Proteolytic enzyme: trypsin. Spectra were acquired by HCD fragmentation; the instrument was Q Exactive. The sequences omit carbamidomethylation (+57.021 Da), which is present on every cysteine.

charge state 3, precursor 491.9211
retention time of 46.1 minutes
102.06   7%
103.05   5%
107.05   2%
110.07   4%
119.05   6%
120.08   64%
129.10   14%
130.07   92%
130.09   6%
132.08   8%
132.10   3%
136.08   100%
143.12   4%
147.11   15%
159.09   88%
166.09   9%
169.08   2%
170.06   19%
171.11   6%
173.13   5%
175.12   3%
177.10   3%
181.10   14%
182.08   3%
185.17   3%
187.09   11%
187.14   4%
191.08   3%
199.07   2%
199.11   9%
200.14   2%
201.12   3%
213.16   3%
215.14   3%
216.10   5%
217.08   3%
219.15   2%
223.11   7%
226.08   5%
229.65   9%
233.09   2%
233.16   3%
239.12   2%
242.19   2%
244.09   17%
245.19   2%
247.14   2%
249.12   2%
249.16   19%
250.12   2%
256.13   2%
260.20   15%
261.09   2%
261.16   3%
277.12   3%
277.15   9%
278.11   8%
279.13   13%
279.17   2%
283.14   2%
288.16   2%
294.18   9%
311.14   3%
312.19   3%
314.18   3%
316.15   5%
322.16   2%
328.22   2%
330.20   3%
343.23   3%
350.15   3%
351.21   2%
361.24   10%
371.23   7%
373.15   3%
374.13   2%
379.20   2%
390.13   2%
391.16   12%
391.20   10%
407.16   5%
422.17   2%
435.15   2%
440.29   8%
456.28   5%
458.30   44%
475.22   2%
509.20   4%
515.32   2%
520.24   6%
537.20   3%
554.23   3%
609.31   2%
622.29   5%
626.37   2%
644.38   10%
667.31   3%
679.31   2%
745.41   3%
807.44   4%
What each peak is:
imm(E) 102.06
imm(F) 120.08
y1-H2O 129.10
y1-NH3 130.09
imm(Y) 136.08
y1 147.11
imm(W) 159.09
int. PT-CO 171.11
int. PT-H2O 181.10
int. TL-CO 187.14
int. PT 199.11
int. TL 215.14
int. NE-CO 216.10
int. NE-H2O 226.08
y4^2 229.65
y2-H2O 242.19
int. NE 244.09
int. EF-CO 249.12
a2 249.16
int. YN-CO 250.12
y2 260.20
int. EF 277.12
b2 277.15
int. YN 278.11
int. FY-CO 283.14
int. PTL-H2O 294.18
int. FY 311.14
int. PTL 312.19
y5-NH3^2 314.18
int. YW-CO 322.16
y3-H2O 343.23
int. YW 350.15
y3 361.24
int. NEF-H2O 373.15
int. NEF 391.16
b3 391.20
int. YNE 407.16
y4-H2O 440.29
y4 458.30
b4 520.24
int. YNEF 554.23
y5-H2O 626.37
y5 644.38
b5 667.31
y6 807.44
Possible peptides:
  LYNEFYWPTLK | 0.99
Mods: none; Chemical formula: C74H100N14O18; Theoretical neutral mass: 1472.7340 Da; Precursor mass error: +5.1 ppm; Intensity explained: 66%; Backbone bonds with an ion: 9 of 10; Protein match: Uroporphyrinogen decarboxylase (URO-D) domain-containing protein (TEPIRE1_0336, U4QIK4); Protein positions: 279-289